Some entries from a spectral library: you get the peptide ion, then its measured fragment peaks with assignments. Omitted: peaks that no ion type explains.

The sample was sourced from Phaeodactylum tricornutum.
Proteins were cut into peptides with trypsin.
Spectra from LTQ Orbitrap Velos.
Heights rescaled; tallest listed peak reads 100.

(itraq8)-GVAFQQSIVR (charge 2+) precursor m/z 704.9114
101.071	15	Imm-Q
112.087	8	Imm-R-NH3
158.091	16	y1-NH3
175.119	100	y1
201.124	6	internal-SI
257.124	9	internal-QQ
257.161	17	y2-NH3
274.187	13	y2
311.169	6	internal-QSI-H2O
329.183	6	internal-QSI
362.231	72	b1
387.270	9	y3
404.193	9	internal-FQQ
433.304	28	a2
461.299	38	b2
474.303	16	y4
532.337	47	b3
602.363	14	y5
679.405	27	b4
713.391	6	y6-NH3
730.420	19	y6
807.465	20	b5
877.487	27	y7
935.529	7	b6
948.525	49	y8
1004.544	7	b7-H2O
1022.549	8	b7
1047.597	25	y9
Probability correct: 99%

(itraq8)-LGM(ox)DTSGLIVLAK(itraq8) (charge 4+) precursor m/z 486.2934
305.209	33	tag ion
418.294	27	b1
451.315	100	y1
475.319	24	b2
522.354	67	y2
635.435	42	y3
734.500	13	y4
982.478	47	b7
1095.564	47	b8
Probability correct: 99%

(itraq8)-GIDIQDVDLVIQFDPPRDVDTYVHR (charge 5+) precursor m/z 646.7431
101.071	5	Imm-Q
136.076	8	Imm-Y
175.119	7	y1
185.165	8	internal-LV-CO
201.123	8	internal-ID-CO
213.161	5	internal-LV
229.118	11	internal-ID
242.149	7	internal-IQ
244.093	10	internal-QD
305.210	6	tag ion
328.186	12	internal-VDL
330.130	8	internal-DVD
362.230	5	b1
443.210	4	internal-DVDL
475.313	12	b2
582.283	7	y14+++
590.340	52	b3
619.979	9	y15+++
675.347	5	y5
677.846	100	y11++
703.426	17	b4
735.364	8	y12++
808.893	26	y13++
831.491	6	b5
864.409	6	y14-NH3++
872.925	35	y14++
929.465	42	y15++
946.516	16	b6
979.000	16	y16++
1160.615	8	b8
Probability correct: 99%